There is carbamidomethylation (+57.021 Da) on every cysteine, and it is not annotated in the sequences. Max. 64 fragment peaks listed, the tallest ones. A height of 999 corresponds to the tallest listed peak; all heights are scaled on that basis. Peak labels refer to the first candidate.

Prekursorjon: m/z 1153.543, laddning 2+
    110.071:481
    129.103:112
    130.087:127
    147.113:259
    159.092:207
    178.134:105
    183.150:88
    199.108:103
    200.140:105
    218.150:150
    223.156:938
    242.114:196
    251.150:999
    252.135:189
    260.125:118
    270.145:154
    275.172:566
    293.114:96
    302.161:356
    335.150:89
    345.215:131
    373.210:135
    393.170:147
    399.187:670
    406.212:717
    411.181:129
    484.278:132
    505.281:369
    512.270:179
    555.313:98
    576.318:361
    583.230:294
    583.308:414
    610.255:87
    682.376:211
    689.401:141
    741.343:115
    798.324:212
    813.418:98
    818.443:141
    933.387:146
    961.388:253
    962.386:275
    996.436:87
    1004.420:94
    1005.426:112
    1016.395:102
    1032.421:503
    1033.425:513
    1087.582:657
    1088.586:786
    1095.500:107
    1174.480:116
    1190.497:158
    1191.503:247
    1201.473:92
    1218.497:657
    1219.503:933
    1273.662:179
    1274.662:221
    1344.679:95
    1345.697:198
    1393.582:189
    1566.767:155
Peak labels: 147.113: y1 +K; 218.150: y2 +A; 275.172: y3 +G; 406.212: y4 +M; 505.281: y5 +V; 576.318: y6 +A; 689.401: y7 +I; 818.443: y8 +E; 1087.582: y11 +PTA; 1273.662: y12 +W; 251.150: b2 +HL; 411.181: b3 +C; 583.230: b5 +GD; 798.324: b7 +TN; 961.388: b8 +Y; 1032.421: b9 +A; 1218.497: b10 +W; 129.103: y1-H2O; 130.087: y1-NH3; 200.140: y2-H2O; 393.170: b3-H2O; 1201.473: b10-NH3; 223.156: a2; 933.387: a8; 1004.420: a9; 199.108: internal PT; 252.135: internal PTA-H2O; 270.145: internal PTA; 399.187: internal PTAE; 512.270: internal PTAEI; 583.308: internal PTAEIA; 110.071: imm H; 159.092: imm W; 962.386: b8 M+1; 1005.426: a9 M+1; 1033.425: b9 M+1; 1088.586: y11 M+1; 1219.503: b10 M+1; 1274.662: y12 M+1
Plausible peptides:
#1 HLCGDTNYAWPTAEIAVMGAK via the M+1 peak - fairly high
Protein: Propionyl-CoA carboxylase beta chain, mitochondrial (PCCB, P05166); Protein positions: 446-466; Taxon: Homo sapiens; Precursor neutral mass: 2305.071 Da (M+1 peak); Residues whose order the peaks leave open: H1-L2, G4-D5, T6-N7, P11-A13

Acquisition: The biological source of the sample is Homo sapiens. The peptides come from proteins digested with trypsin. Fragmentation used: HCD.